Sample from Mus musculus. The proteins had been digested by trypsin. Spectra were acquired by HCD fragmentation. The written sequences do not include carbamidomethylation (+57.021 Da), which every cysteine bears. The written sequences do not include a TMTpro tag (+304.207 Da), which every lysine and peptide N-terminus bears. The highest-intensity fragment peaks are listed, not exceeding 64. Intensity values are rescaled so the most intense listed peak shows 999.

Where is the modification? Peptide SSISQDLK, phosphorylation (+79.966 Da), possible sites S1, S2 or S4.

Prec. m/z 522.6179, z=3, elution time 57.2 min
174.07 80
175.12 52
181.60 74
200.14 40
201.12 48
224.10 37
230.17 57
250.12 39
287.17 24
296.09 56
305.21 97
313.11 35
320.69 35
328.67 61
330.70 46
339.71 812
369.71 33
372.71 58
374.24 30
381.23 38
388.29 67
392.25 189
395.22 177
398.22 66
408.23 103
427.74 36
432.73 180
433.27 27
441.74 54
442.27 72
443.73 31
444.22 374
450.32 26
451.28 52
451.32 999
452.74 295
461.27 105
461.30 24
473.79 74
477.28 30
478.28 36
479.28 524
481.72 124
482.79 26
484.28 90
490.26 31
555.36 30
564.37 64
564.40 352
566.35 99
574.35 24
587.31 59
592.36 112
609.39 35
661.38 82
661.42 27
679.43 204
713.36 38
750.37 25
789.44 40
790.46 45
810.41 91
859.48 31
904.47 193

Judged by b2 at 479.28 and b3 at 592.36, the fit is to S4 and not to S2. S4 accounts for b1 at 392.25, b2 at 479.28 and b3 at 592.36, which S1 cannot do. The modification is located at S4, i.e. SSIS[+79.9663]QDLK.

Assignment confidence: confident
Fragment matches: y1 451.32, b2 479.28, y2 564.40, y3 679.43, b6-H3PO4 904.47, b1 392.25, b3 592.36, b2-H2O 461.27, whole tag 305.21, b4-H3PO4 661.38, a3 564.37, a2 451.28, int SI 201.12, y4-NH3 790.46, b5-H3PO4 789.44, y3-H2O 661.42, b3-H2O 574.35